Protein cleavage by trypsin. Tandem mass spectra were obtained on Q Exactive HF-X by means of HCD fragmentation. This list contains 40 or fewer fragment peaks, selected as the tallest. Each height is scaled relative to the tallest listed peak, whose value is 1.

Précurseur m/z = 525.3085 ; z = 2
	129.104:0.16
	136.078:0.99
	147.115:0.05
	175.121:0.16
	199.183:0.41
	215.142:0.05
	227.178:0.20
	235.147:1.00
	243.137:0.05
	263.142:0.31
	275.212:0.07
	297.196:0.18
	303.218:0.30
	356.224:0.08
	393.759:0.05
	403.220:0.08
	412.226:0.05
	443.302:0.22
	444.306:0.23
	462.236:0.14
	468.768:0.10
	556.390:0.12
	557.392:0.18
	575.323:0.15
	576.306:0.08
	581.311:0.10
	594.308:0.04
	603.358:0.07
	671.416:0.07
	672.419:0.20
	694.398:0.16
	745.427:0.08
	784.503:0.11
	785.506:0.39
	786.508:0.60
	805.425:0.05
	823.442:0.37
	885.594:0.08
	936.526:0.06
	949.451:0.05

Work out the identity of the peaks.
175.121: y1 +R
303.218: y2 +K
581.311: y4 +YD
694.398: y5 +L
823.442: y6 +E
412.226: y6^2
936.526: y7 +L
468.768: y7^2
227.178: b2 +LL
356.224: b3 +E
805.425: y6-H2O
403.220: y6-H2O^2
199.183: a2
136.078: immonium Y

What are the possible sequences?
  LLELYDKR	0.99
Looks chimeric with: YVIDLPAKK [z=2] - y1 147.115, b2 263.142, y2 275.212, y4 443.302, y5 556.390, y6 671.416, y7 784.503